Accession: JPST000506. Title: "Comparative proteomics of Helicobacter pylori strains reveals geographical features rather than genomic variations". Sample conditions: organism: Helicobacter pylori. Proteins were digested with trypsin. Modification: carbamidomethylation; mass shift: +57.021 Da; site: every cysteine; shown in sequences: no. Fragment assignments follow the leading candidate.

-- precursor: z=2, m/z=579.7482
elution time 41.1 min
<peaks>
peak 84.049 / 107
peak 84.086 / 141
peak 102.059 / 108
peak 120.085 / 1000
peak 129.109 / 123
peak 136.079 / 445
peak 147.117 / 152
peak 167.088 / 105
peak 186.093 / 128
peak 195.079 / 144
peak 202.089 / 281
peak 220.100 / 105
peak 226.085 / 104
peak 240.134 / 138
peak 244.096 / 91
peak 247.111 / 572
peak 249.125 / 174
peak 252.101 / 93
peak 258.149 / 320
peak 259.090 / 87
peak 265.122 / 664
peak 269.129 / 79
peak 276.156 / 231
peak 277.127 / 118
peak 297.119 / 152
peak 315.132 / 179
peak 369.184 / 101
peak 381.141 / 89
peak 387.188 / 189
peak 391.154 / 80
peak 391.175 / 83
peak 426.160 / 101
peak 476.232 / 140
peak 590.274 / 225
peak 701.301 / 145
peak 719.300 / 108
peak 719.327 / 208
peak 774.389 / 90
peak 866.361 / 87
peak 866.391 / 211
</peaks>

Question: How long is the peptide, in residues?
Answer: Peptide length = 9 residues.

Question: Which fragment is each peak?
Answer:
mz,ion
276.156,y2 +EK
476.232,y4 +AE
590.274,y5 +N
719.327,y6 +E
866.391,y7 +F
258.149,y2-H2O
387.188,y3-H2O
701.301,y6-H2O
265.122,a2
297.119,int. ENA-H2O
315.132,int. ENA
136.079,Y immonium

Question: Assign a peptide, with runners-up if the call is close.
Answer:
1. EYFENAEEK, probability 99%